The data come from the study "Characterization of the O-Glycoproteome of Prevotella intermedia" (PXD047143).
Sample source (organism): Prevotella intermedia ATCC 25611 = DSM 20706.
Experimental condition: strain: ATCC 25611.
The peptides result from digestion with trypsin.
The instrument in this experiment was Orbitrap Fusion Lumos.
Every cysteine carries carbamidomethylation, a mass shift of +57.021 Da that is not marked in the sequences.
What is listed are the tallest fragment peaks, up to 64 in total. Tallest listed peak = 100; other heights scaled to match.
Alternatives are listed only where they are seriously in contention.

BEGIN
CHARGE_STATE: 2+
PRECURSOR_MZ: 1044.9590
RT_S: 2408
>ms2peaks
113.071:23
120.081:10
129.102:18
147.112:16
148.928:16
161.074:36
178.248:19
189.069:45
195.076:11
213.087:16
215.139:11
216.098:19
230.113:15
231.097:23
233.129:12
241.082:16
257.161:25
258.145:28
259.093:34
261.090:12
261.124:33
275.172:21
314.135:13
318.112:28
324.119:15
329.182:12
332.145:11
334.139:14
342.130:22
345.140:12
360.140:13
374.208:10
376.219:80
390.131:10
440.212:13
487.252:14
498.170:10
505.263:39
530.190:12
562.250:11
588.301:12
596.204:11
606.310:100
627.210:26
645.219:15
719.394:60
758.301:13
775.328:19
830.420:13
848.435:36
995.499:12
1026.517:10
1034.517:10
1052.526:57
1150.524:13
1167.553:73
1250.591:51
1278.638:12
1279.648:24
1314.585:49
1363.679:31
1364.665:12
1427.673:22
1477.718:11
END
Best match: GMEETNLM(+15.99)DGFEITETQK
Probability correct: 0.50
Runners-up: GMEETNLM(+15.99)DGFELTETQK (0.50)
Leucine and isoleucine cannot be told apart here.
Measured neutral mass: 2087.903 Da
Assigned peaks for the first candidate:
147.11 y1
275.17 y2
376.22 y3
505.26 y4
606.31 y5
719.39 y6
848.44 y7
995.50 y8
1052.53 y9
1167.55 y10
1314.59 y11
1427.67 y12
189.07 b2
318.11 b3
775.33 b7
129.10 y1-H2O
257.16 y2-H2O
258.15 y2-NH3
487.25 y4-H2O
588.30 y5-H2O
830.42 y7-H2O
1034.52 y9-H2O
1150.52 y10-NH3
1250.59 y11-CH4SO
1363.68 y12-CH4SO
1477.72 y13-CH4SO
530.19 b5-H2O
645.22 b6-NH3
758.30 b7-NH3
161.07 a2
213.09 int ET-H2O
215.14 int IT
216.10 int TN
230.11 int TQ
231.10 int ET
241.08 int EE-H2O
259.09 int EE
261.09 int ME
314.14 int TET-H2O
329.18 int TNL
332.15 int TET
334.14 int GFE
342.13 int EET-H2O
345.14 int ETN
360.14 int EET
390.13 int MEE
120.08 immonium F